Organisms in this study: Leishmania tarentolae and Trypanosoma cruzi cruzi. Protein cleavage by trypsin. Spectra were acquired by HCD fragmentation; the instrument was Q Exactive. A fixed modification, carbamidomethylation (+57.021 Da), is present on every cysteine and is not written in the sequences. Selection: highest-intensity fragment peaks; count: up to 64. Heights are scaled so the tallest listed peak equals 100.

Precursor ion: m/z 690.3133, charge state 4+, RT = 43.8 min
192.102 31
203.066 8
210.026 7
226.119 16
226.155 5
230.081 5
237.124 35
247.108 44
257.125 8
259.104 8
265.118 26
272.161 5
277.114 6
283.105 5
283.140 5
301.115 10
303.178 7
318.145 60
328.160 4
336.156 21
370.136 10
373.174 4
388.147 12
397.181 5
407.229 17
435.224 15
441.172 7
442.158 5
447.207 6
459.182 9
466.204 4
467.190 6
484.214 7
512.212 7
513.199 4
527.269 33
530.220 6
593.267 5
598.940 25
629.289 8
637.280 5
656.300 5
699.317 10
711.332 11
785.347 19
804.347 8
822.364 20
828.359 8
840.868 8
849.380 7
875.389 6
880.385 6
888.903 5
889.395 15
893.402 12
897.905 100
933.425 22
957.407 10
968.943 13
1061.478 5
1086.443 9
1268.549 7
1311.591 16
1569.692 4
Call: YTAVSDGQAAPQGNSPKEEEGDSHQR
Posterior probability: 99%
Molecular formula: C112H172N36O46 | Bonds covered: 16 of 25 | Protein match: Uncharacterized protein (LtaPh_1310700, A0A640KGW1) | Observed mass: 2757.224 Da | Order not fixed by the main ion series: Y1-T2, S5-D6, G7-Q8, G13-S15, P16-K17, G21-D22, S23-H24, Q25-R26
Fragment annotation: [(303.178, "y2"), (527.269, "y4"), (699.317, "y6"), (828.359, "y7"), (957.407, "y8"), (1086.443, "y9"), (1311.591, "y11"), (656.300, "y11^2"), (1569.692, "y14"), (785.347, "y14^2"), (849.380, "y15^2"), (897.905, "y16^2"), (598.940, "y16^3"), (933.425, "y17^2"), (968.943, "y18^2"), (265.118, "b2"), (336.156, "b3"), (435.224, "b4"), (637.280, "b6"), (822.364, "b8"), (893.402, "b9"), (840.868, "y15-17^2"), (888.903, "y16-18^2"), (889.395, "y16-17^2"), (247.108, "b2-18"), (318.145, "b3-18"), (804.347, "b8-18"), (875.389, "b9-18"), (237.124, "a2"), (407.229, "a4"), (203.066, "internal-SD"), (226.119, "internal-PQ"), (226.155, "internal-PK"), (257.125, "internal-GQA"), (259.104, "internal-GNS"), (272.161, "internal-TAV"), (283.140, "internal-PQG"), (301.115, "internal-DGQ"), (328.160, "internal-GQAA"), (373.174, "internal-AVSD"), (388.147, "internal-SDGQ"), (397.181, "internal-PQGN"), (484.214, "internal-PQGNS")]